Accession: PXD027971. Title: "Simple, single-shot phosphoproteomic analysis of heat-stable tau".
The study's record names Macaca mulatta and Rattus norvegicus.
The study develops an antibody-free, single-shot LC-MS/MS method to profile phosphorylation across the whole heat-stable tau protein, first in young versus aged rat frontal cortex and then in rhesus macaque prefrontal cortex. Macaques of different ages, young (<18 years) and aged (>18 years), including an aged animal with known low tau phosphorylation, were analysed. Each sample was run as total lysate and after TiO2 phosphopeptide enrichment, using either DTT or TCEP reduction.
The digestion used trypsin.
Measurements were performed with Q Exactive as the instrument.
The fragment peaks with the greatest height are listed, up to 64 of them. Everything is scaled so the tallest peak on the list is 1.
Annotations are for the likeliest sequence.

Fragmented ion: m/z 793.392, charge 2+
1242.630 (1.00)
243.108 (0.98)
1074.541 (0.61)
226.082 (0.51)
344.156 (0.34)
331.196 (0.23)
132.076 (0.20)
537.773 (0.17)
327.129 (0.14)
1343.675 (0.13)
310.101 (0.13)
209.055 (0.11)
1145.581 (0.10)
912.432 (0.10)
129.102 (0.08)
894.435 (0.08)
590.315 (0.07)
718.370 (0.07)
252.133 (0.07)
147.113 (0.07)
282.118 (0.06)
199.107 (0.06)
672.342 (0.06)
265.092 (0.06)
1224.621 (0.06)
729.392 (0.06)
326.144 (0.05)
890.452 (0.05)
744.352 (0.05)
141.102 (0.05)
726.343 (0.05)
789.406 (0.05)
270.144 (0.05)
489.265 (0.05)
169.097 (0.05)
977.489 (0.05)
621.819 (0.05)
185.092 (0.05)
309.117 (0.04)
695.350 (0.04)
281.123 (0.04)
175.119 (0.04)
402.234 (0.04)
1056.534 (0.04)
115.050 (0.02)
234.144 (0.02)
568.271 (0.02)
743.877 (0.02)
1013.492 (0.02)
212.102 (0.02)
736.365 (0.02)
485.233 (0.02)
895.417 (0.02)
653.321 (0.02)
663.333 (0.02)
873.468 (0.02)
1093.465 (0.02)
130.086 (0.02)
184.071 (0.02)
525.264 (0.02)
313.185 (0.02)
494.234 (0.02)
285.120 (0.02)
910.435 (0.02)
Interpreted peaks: 129.102: y1-H2O; 130.086: y1-NH3; 141.102: int. PA-CO; 147.113: y1; 169.097: int. PA; 185.092: int. PS; 199.107: int. TP; 226.082: b2-NH3; 234.144: y2; 243.108: b2; 252.133: int. TPA-H2O; 270.144: int. TPA; 313.185: y3-H2O; 326.144: b3-H2O; 327.129: b3-NH3; 331.196: y3; 344.156: b3; 402.234: y4; 485.233: int. PSTAQ; 489.265: y5; 494.234: b5-H2O; 525.264: int. PAPSTA; 537.773: y11^2; 590.315: y6; 621.819: y13^2; 663.333: y14-H2O^2; 672.342: y14^2; 718.370: y7; 736.365: y15^2; 789.406: y8; 890.452: y9; 977.489: y10; 1056.534: y11-H2O; 1074.541: y11; 1145.581: y12; 1224.621: y13-H2O; 1242.630: y13; 1343.675: y14
Likeliest peptide: NQTPAPSTAQTSAPSK
Match probability: 99%
Competing matches: n/a
Modifications: none | Calculated mass: 1584.7744 Da | Matched intensity: 81% | Cleavages seen: 15 of 15 | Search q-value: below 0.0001 | Neutral mass: 1584.769 Da | Order not shown by the fragments: none